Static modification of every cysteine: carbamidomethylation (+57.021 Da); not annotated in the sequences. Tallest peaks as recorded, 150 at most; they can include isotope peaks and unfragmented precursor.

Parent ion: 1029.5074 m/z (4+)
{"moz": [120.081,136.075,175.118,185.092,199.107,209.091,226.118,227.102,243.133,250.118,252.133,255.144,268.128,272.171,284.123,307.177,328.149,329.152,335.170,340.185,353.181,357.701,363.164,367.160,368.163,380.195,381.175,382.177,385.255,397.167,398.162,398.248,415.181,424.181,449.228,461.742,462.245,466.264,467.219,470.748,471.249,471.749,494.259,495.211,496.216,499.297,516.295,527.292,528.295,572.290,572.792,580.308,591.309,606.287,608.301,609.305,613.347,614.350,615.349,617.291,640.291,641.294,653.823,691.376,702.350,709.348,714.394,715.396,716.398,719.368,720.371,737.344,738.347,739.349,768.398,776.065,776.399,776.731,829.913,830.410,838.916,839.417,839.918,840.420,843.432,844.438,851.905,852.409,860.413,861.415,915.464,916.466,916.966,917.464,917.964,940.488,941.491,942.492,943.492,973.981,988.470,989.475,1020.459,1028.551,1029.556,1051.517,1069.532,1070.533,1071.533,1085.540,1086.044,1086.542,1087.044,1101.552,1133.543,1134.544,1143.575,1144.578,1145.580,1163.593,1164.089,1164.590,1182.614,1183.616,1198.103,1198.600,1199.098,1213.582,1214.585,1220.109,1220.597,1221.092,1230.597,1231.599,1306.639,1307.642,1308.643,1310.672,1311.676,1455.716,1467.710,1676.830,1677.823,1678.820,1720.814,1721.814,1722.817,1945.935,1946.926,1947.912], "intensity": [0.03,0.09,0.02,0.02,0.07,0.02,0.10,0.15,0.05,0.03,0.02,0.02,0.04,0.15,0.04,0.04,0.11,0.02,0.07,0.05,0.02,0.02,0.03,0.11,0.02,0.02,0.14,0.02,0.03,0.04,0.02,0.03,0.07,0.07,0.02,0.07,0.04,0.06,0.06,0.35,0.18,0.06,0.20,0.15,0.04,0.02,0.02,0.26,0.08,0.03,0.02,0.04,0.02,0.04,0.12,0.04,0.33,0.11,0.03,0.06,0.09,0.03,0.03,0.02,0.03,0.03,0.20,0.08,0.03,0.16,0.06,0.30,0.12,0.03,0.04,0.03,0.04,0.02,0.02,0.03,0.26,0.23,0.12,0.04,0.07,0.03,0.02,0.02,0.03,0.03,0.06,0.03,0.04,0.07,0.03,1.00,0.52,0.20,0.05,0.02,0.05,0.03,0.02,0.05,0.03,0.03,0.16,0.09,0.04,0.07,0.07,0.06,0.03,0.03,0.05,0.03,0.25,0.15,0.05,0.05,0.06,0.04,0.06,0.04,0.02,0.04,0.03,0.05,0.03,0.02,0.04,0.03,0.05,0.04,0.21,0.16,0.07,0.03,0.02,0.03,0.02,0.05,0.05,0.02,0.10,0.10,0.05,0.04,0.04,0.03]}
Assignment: RGLAEPGSFLDYPSTEPQPGPELPPGDGALEPETPMLPR (0.99)
Chemical formula: C183H280N46O60S
Share of listed intensity explained: 78%
Bond coverage: 21 of 38
Protein: Reticulon-1 (RTN1, Q16799)
Taxon: Homo sapiens
Precursor neutral mass: 4114.000 Da
Fragment ions:
940.488: y8
941.491: y8 isotope
470.748: y8 2+
613.347: y5
838.916: y16 2+
527.292: b5
1143.575: b11
839.417: y16 2+ isotope
1306.639: b12
942.492: y8 2nd isotope
714.394: y6
494.259: int. PGPEL
471.249: y8 2+ isotope
1307.642: b12 isotope
1069.532: y9
227.102: int. EP
272.171: y2
1144.578: b11 isotope
381.175: int. PGPE
839.918: y16 2+ 2nd isotope
614.350: y5 isotope
367.160: int. PPGD
328.149: int. TEP
1720.814: b16
1721.814: b16 isotope
226.118: int. PQ
1070.533: y9 isotope
640.291: int. PSTEPQ
136.075: imm(Y)
715.396: y6 isotope
528.295: b5 isotope
424.181: int. PPGDG
1086.044: y21 2+ isotope
461.742: y8-H2O 2+
1085.540: y21 2+
415.181: int. PSTE
1308.643: b12 2nd isotope
843.432: y7
199.107: int. TP
915.464: b9
1086.542: y21 2+ 2nd isotope
471.749: y8 2+ 2nd isotope
1182.614: y10
617.291: int. PGSFLD
1145.580: b11 2nd isotope
1676.830: y16
340.185: int. PEL
1677.823: y16 isotope
1722.817: b16 2nd isotope
943.492: y8 3rd isotope
243.133: int. EL
768.398: b8
840.420: y16 2+ 3rd isotope
1946.926: b18 isotope
1183.616: y10 isotope
307.177: y5 2+
1945.935: b18
1071.533: y9 2nd isotope
1198.600: y23 2+ isotope
606.287: int. PQPGPE
462.245: y8-H2O 2+ isotope
284.123: int. EPG
572.290: b11 2+
385.255: y3
1310.672: y12
702.350: b13 2+
615.349: y5 2nd isotope
1051.517: y9-H2O
641.294: int. PSTEPQ isotope
398.248: b4
916.466: b9 isotope
844.438: y7 isotope
653.823: b12 2+
1199.098: y23 2+ 2nd isotope
1087.044: y21 2+ 3rd isotope
830.410: y16-NH3 2+
120.081: imm(F)
716.398: y6 2nd isotope
1678.820: y16 2nd isotope
591.309: int. PGPELP
382.177: int. PGPE isotope
185.092: int. PS
851.905: b16-H2O 2+
398.162: int. PGDGA
449.228: b9-H2O 2+
1198.103: y23 2+
255.144: y2-NH3
252.133: int. PGP
516.295: y4
1311.676: y12 isotope
852.409: b16-H2O 2+ isotope
368.163: int. PPGD isotope
357.701: y6 2+
175.118: y1
829.913: y16-H2O 2+
572.792: b11 2+ isotope
329.152: int. TEP isotope
499.297: a5
209.091: int. EP-H2O

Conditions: Sample source (organism): Homo sapiens. Proteolysis: trypsin. Fragmentation method: HCD.